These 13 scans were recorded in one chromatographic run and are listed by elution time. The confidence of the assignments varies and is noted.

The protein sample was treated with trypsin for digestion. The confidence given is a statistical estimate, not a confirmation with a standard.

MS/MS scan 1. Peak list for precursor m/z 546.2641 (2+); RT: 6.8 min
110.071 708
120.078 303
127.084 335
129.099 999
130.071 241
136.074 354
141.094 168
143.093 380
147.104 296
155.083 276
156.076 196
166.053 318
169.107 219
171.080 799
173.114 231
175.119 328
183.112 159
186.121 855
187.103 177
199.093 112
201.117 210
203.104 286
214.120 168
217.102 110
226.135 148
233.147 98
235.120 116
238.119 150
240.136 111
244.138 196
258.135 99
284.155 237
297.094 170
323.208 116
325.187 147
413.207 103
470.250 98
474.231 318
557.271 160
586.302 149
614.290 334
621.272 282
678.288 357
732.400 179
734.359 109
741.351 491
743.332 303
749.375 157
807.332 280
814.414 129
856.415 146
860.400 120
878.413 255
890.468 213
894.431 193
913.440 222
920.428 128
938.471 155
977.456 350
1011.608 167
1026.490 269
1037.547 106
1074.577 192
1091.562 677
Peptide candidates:
  NVEKPVQMM[Oxidation] (0.55)
  NVEKPVQM[Oxidation]M (0.10)
  anything else (0.35)
The site of the modification is ambiguous.
Explained peaks (top candidate): 166.053 = y1+, 297.094 = y2+, 621.272 = y5+, 749.375 = y6+, 878.413 = y7+, 214.120 = b2+, 814.414 = y7-CH4SO+, 860.400 = y7-H2O+, 325.187 = b6-H2O++, 186.121 = a2+

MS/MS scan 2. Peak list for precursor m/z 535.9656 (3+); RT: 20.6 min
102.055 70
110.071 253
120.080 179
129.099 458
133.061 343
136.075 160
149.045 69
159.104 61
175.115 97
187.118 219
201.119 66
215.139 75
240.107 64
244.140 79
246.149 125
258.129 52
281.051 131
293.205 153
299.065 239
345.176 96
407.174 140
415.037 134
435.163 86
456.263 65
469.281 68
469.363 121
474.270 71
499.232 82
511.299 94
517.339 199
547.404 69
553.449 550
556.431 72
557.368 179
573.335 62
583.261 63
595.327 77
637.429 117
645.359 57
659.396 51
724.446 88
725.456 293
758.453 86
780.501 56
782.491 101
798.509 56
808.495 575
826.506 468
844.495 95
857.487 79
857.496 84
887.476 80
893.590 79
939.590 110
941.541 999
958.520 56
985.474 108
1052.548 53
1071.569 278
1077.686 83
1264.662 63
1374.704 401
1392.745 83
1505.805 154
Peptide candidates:
  VLQEGHPSALVEGIR at M+1 (0.99)
Order taken from the database: L2-Q3, E4-H6, S8-L10, E12-R15
Explained peaks: 474.270 = y4+, 573.335 = y5+, 844.495 = y8+, 941.541 = y9+, 1264.662 = y12+, 1505.805 = y14+, 1374.704 = y13-H2O+, 102.055 = imm. E, 110.071 = imm. H

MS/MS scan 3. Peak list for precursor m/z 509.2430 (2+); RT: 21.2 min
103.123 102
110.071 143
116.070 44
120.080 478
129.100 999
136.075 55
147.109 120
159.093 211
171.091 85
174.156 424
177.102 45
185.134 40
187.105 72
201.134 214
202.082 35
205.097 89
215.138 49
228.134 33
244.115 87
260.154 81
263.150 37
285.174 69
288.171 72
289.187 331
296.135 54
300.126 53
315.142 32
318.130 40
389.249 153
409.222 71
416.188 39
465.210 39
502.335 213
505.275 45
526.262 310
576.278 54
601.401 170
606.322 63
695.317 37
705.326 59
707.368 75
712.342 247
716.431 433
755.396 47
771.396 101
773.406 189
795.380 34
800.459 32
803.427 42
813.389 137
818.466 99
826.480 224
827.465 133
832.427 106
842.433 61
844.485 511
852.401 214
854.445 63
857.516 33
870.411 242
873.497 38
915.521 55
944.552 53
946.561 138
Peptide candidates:
  FGTWSTYR (0.98)
Order taken from the database: S5-R8
Explained peaks: 526.262 = y4+, 712.342 = y5+, 813.389 = y6+, 870.411 = y7+, 205.097 = b2+, 695.317 = y5-NH3+, 795.380 = y6-H2O+, 852.401 = y7-H2O+, 177.102 = a2+, 120.080 = imm. F, 136.075 = imm. Y, 159.093 = imm. W

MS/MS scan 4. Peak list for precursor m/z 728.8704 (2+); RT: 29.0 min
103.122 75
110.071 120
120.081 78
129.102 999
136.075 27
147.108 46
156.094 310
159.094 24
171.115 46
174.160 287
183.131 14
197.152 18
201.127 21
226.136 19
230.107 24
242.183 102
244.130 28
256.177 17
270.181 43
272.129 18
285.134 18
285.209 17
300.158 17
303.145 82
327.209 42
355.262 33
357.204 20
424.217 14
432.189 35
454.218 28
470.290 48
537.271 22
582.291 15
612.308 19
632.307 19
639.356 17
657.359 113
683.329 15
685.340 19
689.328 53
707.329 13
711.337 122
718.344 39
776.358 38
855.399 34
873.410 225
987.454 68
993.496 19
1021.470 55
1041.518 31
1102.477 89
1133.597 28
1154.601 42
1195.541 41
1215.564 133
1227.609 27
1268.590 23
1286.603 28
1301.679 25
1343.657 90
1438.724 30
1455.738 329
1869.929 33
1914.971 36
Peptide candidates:
  IKLDNPSGSLEFH (0.90)
Order taken from the database: S9-L10
Explained peaks: 303.145 = y2+, 432.189 = y3+, 632.307 = y5+, 689.328 = y6+, 776.358 = y7+, 873.410 = y8+, 987.454 = y9+, 1102.477 = y10+, 1215.564 = y11+, 1343.657 = y12+, 242.183 = b2+, 470.290 = b4+, 1154.601 = b11+, 1301.679 = b12+, 285.134 = y2-H2O+, 855.399 = y8-H2O+, 110.071 = imm. H, 120.081 = imm. F

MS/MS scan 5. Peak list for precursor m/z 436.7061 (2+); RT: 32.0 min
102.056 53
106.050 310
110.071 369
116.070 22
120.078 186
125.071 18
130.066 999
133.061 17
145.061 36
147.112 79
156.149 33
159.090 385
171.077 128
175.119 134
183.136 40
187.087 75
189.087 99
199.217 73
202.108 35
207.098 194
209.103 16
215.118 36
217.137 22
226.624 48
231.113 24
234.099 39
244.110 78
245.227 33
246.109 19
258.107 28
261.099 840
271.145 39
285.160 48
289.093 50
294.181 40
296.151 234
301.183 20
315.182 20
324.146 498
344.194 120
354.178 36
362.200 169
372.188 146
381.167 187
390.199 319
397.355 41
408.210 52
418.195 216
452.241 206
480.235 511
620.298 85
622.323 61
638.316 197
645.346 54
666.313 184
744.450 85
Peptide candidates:
  HWGVWTS (0.95)
Order taken from the database: H1-W2
Explained peaks: 106.050 = y1+, 207.098 = y2+, 324.146 = b2+, 381.167 = b3+, 480.235 = b4+, 666.313 = b5+, 189.087 = y2-H2O+, 296.151 = a2+, 452.241 = a4+, 638.316 = a5+, 110.071 = imm. H, 159.090 = imm. W

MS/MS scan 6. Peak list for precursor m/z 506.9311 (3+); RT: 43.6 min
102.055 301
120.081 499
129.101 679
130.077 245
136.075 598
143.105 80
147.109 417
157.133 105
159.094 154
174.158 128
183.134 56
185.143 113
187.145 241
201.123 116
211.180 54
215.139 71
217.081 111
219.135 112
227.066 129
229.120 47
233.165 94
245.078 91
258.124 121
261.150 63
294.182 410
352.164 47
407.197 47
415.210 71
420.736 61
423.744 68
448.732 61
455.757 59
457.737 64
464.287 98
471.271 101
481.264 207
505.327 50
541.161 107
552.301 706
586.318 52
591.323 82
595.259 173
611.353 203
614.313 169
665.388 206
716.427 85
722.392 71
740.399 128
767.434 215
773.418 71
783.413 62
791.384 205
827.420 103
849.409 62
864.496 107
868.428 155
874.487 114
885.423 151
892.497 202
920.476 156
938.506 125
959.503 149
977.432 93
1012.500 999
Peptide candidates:
  KIDAGEYEFGFLK at M+2 (0.90)
Order taken from the database: K1-E6, G10-K13
Explained peaks: 464.287 = y4+, 611.353 = y5+, 740.399 = y6+, 614.313 = b6+, 129.101 = y1-H2O+, 722.392 = y6-H2O+, 586.318 = a6+, 102.055 = imm. E, 120.081 = imm. F, 136.075 = imm. Y

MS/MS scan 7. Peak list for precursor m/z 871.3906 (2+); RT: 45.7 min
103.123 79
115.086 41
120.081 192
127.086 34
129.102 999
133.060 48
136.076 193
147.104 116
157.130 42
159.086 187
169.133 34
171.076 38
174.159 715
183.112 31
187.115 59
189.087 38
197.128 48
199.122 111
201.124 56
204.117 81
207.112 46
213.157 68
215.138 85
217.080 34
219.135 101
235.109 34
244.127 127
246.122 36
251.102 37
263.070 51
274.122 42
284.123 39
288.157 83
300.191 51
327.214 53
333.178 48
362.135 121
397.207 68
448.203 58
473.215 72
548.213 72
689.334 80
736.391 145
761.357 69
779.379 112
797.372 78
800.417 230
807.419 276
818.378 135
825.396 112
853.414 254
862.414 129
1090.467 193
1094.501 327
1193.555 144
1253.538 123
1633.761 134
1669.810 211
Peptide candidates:
  VDM[Oxidation]WVFEEQIDGEK at M+1 (0.99)
Order taken from the database: V1-M3, F6-E7, Q9-I10, G12-K14
Explained peaks: 333.178 = y3+, 448.203 = y4+, 689.334 = y6+, 818.378 = y7+, 1094.501 = y9+, 1193.555 = y10+, 362.135 = b3+, 548.213 = b4+, 129.102 = y1-H2O+, 120.081 = imm. F

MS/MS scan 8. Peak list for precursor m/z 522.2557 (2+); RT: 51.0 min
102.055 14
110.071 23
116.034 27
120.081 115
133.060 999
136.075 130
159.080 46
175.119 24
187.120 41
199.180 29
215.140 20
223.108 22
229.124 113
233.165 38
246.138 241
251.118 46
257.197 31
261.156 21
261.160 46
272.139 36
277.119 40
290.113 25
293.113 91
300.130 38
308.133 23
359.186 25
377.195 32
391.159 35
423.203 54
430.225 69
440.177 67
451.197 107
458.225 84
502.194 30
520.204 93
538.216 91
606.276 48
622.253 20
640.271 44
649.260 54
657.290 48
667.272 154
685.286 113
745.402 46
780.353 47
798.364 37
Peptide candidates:
  TGSYEFILN (0.98)
Order taken from the database: T1-E5
Explained peaks: 133.060 = y1+, 538.216 = b5+, 685.286 = b6+, 798.364 = b7+, 116.034 = y1-NH3+, 391.159 = b4-H2O+, 520.204 = b5-H2O+, 667.272 = b6-H2O+, 780.353 = b7-H2O+, 657.290 = a6+, 233.165 = internal FI-CO, 261.160 = internal FI, 277.119 = internal EF, 293.113 = internal YE, 102.055 = imm. E, 120.081 = imm. F, 136.075 = imm. Y

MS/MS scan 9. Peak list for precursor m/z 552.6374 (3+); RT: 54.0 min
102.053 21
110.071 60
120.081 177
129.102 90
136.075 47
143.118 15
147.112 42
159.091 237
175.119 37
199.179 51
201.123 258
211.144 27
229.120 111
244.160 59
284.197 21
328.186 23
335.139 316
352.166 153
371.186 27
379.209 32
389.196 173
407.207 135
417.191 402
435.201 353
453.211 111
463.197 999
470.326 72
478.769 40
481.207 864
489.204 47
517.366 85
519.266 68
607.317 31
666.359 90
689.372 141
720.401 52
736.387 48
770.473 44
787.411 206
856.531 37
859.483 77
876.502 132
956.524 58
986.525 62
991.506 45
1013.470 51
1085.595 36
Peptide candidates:
  LNTGAEIPGIGLGTWR at M+1 (0.65)
  anything else (0.35)
Explained peaks: 175.119 = y1+, 519.266 = y4+, 689.372 = y6+, 859.483 = y8+, 956.524 = y9+, 478.769 = y9++, 159.091 = imm. W

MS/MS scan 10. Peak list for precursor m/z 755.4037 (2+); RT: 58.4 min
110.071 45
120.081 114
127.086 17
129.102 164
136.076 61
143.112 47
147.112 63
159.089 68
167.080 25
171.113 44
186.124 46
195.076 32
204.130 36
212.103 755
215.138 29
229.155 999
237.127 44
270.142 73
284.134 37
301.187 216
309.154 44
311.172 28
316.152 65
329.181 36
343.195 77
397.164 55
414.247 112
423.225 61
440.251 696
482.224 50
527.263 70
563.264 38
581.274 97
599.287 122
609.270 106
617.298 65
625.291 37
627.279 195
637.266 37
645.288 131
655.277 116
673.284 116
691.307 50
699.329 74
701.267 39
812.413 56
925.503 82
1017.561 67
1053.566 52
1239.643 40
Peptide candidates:
  GIVWQLLTSSNYK at M+1 (0.85)
  anything else (0.15)
Order taken from the database: G1-I2, W4-Q5, T8-Y12
Explained peaks: 147.112 = y1+, 699.329 = y6+, 812.413 = y7+, 925.503 = y8+, 1239.643 = y10+, 171.113 = b2+, 129.102 = y1-H2O+, 136.076 = imm. Y, 159.089 = imm. W

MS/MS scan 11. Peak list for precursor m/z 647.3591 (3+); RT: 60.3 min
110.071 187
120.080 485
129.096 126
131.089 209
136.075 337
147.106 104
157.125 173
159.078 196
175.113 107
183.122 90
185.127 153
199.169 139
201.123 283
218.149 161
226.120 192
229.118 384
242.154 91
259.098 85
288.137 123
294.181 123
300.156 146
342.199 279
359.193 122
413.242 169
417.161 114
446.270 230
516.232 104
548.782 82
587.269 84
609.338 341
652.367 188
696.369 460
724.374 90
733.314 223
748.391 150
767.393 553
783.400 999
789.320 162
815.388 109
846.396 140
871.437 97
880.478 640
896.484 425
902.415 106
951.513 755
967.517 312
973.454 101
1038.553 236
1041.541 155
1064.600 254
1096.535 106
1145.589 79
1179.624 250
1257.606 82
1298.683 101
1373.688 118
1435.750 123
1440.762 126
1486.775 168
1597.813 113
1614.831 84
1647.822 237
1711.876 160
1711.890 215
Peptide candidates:
  LLPQIDILDEIRGEDAK at M+2 (0.60)
  anything else (0.40)
Explained peaks: 218.149 = y2+, 1145.589 = y10+, 1373.688 = y12+, 1486.775 = y13+, 1614.831 = y14+, 1711.890 = y15+, 896.484 = b16++, 201.123 = y2-NH3+, 1597.813 = y14-NH3+

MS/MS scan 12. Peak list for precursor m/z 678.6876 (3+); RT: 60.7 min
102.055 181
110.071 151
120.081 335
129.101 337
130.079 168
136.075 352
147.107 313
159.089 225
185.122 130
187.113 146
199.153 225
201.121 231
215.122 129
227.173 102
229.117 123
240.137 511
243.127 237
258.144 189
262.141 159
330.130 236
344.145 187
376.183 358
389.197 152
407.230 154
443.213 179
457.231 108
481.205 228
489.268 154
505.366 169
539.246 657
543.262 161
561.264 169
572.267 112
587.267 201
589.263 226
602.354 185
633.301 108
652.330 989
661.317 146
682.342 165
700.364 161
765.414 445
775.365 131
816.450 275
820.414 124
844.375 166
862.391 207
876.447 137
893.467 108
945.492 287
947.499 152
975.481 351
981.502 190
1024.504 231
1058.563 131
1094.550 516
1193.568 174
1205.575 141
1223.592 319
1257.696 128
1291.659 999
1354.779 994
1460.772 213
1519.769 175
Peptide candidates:
  KAPSFDESLLEDVIDVQK at M+1 (0.90)
Order taken from the database: K1-E7, D12-V13, D15-K18
Explained peaks: 489.268 = y4+, 602.354 = y5+, 816.450 = y7+, 945.492 = y8+, 775.365 = b7+, 862.391 = b8+, 975.481 = b9+, 129.101 = y1-H2O+, 258.144 = y2-NH3+, 102.055 = imm. E, 120.081 = imm. F

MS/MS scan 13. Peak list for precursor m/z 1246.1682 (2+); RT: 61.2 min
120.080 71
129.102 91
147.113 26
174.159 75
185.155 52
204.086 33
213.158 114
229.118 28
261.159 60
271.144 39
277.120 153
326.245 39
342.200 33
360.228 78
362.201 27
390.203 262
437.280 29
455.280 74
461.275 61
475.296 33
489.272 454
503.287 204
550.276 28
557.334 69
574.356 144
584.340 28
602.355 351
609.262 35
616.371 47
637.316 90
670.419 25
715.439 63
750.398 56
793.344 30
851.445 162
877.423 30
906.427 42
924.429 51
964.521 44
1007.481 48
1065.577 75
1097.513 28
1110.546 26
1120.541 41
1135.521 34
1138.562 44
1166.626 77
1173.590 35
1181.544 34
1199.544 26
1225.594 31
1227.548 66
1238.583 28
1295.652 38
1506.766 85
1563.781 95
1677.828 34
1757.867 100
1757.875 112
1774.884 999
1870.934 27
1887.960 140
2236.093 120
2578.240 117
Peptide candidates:
  VLFEIIPNGPNETTITLSSTTNK at M+2 (0.99)
Order taken from the database: V1-L2, P10-N11, S19-T20
Explained peaks: 147.113 = y1+, 261.159 = y2+, 362.201 = y3+, 550.276 = y5+, 637.316 = y6+, 750.398 = y7+, 851.445 = y8+, 964.521 = y9+, 1065.577 = y10+, 1166.626 = y11+, 1295.652 = y12+, 1506.766 = y14+, 1563.781 = y15+, 1677.828 = y16+, 1774.884 = y17+, 1887.960 = y18+, 213.158 = b2+, 360.228 = b3+, 489.272 = b4+, 602.355 = b5+, 715.439 = b6+, 129.102 = y1-H2O+, 1757.867 = y17-NH3+, 1870.934 = y18-NH3+, 584.340 = b5-H2O+, 461.275 = a4+, 574.356 = a5+, 277.120 = internal FE, 390.203 = internal LFE, 503.287 = internal LFEI, 609.262 = internal PNGPNE, 120.080 = imm. F